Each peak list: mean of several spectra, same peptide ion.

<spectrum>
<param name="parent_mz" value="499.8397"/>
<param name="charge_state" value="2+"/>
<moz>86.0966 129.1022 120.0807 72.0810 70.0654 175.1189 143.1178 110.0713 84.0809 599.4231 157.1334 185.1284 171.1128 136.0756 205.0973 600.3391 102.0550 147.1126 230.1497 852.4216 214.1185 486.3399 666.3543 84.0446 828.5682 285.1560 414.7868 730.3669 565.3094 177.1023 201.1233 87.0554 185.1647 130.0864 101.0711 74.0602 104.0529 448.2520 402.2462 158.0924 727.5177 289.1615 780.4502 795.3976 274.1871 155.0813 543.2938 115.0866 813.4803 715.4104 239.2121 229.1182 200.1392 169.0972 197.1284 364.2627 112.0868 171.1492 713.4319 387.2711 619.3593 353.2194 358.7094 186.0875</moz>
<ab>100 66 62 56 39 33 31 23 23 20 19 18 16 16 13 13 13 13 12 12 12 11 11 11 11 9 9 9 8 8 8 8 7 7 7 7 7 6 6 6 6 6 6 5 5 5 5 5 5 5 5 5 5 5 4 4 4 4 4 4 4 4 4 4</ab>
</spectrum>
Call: AVTKLVLVR 99%
Chemical formula: C46H87N13O11
Calculated mass: 997.6648 Da
Matched intensity: 39%
Protein match: 2,3-bisphosphoglycerate-dependent phosphoglycerate mutase (gpmA, P62707)
Location: 2-10
Taxon: Escherichia coli
Residues whose order the peaks leave open: A1-V2
Fragment matches: imm. L/I (86.0966) | imm. V (72.0810) | y(1) (175.1189) | a(2) (143.1178) | imm. K-NH3 (84.0809) | y(5) (599.4231) | b(2) (171.1128) | y(4) (486.3399) | y(7) (828.5682) | y(7)++ (414.7868) | imm. T (74.0602) | y(1)-NH3 (158.0924) | y(6) (727.5177) | y(2) (274.1871) | y(6)++ (364.2627) | imm. R-NH3 (112.0868) | y(3) (387.2711)

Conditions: Sample origin: Escherichia coli. Spectra were acquired by HCD fragmentation.